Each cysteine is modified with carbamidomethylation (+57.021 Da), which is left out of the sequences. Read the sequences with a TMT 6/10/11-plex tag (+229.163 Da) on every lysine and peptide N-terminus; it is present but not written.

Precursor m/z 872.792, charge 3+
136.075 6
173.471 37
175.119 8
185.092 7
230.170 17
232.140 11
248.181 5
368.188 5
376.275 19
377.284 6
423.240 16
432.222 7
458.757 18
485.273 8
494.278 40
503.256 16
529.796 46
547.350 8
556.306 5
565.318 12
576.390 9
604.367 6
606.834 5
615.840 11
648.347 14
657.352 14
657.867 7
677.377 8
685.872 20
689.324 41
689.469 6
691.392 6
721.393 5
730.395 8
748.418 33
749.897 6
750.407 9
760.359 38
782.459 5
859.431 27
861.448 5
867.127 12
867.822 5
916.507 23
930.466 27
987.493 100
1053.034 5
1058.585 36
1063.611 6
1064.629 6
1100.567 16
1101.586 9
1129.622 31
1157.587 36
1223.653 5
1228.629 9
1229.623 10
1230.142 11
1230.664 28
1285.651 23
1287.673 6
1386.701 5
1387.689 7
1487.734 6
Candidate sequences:
- LGFGSGPAAAATTGAGLGAVAGEAAEGR: 0.99
Modifications: only the fixed ones | Monoisotopic mass: 2615.3506 Da | Intensity explained: 58% | Bonds covered: 21 of 27 | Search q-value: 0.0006 | Taxon: Chlamydomonas reinhardtii
Interpreted peaks:
| m/z | ion |
|---|---|
| 175.119 | y1 |
| 232.140 | y2 |
| 432.222 | y4 |
| 503.256 | y5 |
| 689.324 | y7 |
| 760.359 | y8 |
| 859.431 | y9 |
| 930.466 | y10 |
| 987.493 | y11 |
| 1100.567 | y12 |
| 1157.587 | y13 |
| 1228.629 | y14 |
| 1285.651 | y15 |
| 1386.701 | y16 |
| 1487.734 | y17 |
| 547.350 | b3 |
| 604.367 | b4 |
| 691.392 | b5 |
| 748.418 | b6 |
| 916.507 | b8 |
| 1058.585 | b10 |
| 1129.622 | b11 |
| 1230.664 | b12 |
| 867.127 | precursor-NH3³⁺ |
| 230.170 | intact tag |
| 1229.623 | y14 13C |

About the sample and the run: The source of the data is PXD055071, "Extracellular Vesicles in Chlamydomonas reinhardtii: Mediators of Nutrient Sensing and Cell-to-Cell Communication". Derived from Chlamydomonas reinhardtii. Conditions of this sample: material: extracellular vesicles from culture medium. Protease for the digest: trypsin. Instrument: Orbitrap Fusion; fragmentation: HCD.